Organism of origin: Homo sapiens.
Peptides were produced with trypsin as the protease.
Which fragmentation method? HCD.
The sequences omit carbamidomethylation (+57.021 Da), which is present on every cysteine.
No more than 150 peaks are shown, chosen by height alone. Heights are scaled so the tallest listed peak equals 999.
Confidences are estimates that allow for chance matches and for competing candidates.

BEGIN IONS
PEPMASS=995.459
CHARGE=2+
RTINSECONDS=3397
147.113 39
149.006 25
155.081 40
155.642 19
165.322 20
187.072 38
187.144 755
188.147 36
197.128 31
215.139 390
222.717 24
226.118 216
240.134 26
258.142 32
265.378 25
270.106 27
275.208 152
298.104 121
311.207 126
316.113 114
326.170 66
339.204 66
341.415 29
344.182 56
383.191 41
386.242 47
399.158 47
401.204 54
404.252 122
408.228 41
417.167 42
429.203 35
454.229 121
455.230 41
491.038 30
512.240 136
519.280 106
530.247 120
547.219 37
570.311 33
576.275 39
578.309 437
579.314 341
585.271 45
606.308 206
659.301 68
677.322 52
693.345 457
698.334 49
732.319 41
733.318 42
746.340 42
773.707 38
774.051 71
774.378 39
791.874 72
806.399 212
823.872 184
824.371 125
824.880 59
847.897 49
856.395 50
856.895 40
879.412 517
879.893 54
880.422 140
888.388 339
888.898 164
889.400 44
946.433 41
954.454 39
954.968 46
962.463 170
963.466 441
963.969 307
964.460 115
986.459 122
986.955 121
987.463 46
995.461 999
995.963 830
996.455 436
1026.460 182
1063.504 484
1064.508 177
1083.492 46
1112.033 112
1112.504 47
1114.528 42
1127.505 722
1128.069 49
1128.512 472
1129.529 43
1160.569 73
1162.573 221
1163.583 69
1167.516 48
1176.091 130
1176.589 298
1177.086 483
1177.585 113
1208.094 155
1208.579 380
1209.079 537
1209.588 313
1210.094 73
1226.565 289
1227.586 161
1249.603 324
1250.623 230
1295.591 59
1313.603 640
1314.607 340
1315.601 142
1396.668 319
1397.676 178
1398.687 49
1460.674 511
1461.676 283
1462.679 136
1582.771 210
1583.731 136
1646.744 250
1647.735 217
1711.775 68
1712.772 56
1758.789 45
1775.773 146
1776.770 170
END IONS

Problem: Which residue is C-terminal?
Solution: Lysine (K)

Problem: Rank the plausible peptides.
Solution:
- TLEGEFSVTM[Oxidation]WSSDEKK | very strong, 99%

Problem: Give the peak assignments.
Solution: y1 +K 147.113 | y2 +K 275.208 | y3 +E 404.252 | y4 +D 519.280 | y5 +S 606.308 | y6 +S 693.345 | y7 +W 879.412 | y8 +M[Oxidation] 1026.460 | y9 +T 1127.505 | y10 +V 1226.565 | y11 +S 1313.603 | y12 +F 1460.674 | y14 +GE 1646.744 | y14^2+ 823.872 | y15 +E 1775.773 | y15^2+ 888.388 | b2 +TL 215.139 | b3 +E 344.182 | b4 +G 401.204 | b5 +E 530.247 | b6 +F 677.322 | y3-H2O 386.242 | y8-CH4SO 962.463 | y9-CH4SO 1063.504 | y10-CH4SO 1162.573 | y10-H2O 1208.579 | y11-CH4SO 1249.603 | y11-H2O 1295.591 | y12-CH4SO 1396.668 | y14-CH4SO^2+ 791.874 | y15-CH4SO 1711.775 | y15-CH4SO^2+ 856.395 | y15-NH3^2+ 879.893 | b2-H2O 197.128 | b3-H2O 326.170 | b4-H2O 383.191 | b5-H2O 512.240 | b6-H2O 659.301 | b7-H2O 746.340 | a2 187.144 | precursor-CH4SO^2+ 963.466 | precursor-H2O^2+ 986.459 | precursor^2+ 995.461 | internal-EG 187.072 | internal-EGE-H2O 298.104 | internal-EGE 316.113 | a2 isotope 188.147 | y14^2+ isotope 824.371 | y15-CH4SO^2+ isotope 856.895 | y7 isotope 880.422 | y15^2+ isotope 888.898 | y15^2+ 2nd isotope 889.400 | precursor-CH4SO^2+ isotope 963.969 | precursor-H2O^2+ isotope 986.955 | precursor-H2O^2+ 2nd isotope 987.463 | precursor^2+ isotope 995.963 | y9-CH4SO isotope 1064.508 | y9 isotope 1128.512 | y10-CH4SO isotope 1163.583 | y10-H2O isotope 1209.588 | y11 isotope 1314.607 | y11 2nd isotope 1315.601 | y12-CH4SO isotope 1397.676 | y12-CH4SO 2nd isotope 1398.687 | y12 isotope 1461.676 | y12 2nd isotope 1462.679 | y14 isotope 1647.735 | y15-CH4SO isotope 1712.772 | y15 isotope 1776.770

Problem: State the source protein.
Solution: Transcriptional repressor protein YY1 (YY1, P25490), residues 214 to 230.